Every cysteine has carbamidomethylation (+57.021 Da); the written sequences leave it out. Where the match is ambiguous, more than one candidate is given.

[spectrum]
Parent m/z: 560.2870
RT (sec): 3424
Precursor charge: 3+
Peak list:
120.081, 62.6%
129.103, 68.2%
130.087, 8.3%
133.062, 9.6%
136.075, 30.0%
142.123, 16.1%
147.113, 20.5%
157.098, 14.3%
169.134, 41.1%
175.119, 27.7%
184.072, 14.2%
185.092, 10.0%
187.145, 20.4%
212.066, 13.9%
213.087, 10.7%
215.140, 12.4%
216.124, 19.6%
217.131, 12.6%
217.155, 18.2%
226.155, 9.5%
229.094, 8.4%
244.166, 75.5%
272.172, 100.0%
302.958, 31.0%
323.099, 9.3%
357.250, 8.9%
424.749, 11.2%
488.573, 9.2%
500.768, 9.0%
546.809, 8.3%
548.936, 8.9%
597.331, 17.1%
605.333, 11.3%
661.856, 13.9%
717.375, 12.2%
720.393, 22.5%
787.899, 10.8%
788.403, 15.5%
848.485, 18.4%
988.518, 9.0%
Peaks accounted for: {"immonium F": 120.081, "y1-H2O": 129.103, "y1-NH3": 130.087, "y1": 147.113, "b2-NH3": 212.066, "y2-H2O": 226.155, "b2": 229.094, "y2": 244.166, "y3": 357.250, "y7++": 424.749, "y9++": 546.809, "y10++": 597.331, "y11++": 661.856, "y12-NH3++": 717.375, "y6": 720.393, "y7": 848.485}
Candidate: NNQETMIKTDFLPK
Est. probability: 0.99
Modified residues: none | Molecular formula: C73H119N19O24S | Precursor mass error: -0.3 ppm | From protein: Telomere-associated protein RIF1 (RIF1, Q5UIP0) | Position in protein: 1251-1264 | Protein's organism: Homo sapiens | Observed mass: 1677.839 Da | Order not fixed by the main ion series: M6-I7, T9-F11

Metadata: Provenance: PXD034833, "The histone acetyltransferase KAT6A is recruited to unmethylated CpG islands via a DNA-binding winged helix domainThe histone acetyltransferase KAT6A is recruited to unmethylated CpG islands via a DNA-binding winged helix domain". Sample organism: Homo sapiens. Recorded for this sample: strain: HEK293; material: cells; extract: FLAG immunoprecipitation. Enzyme used for proteolysis: trypsin. Measured on Q Exactive HF (HCD).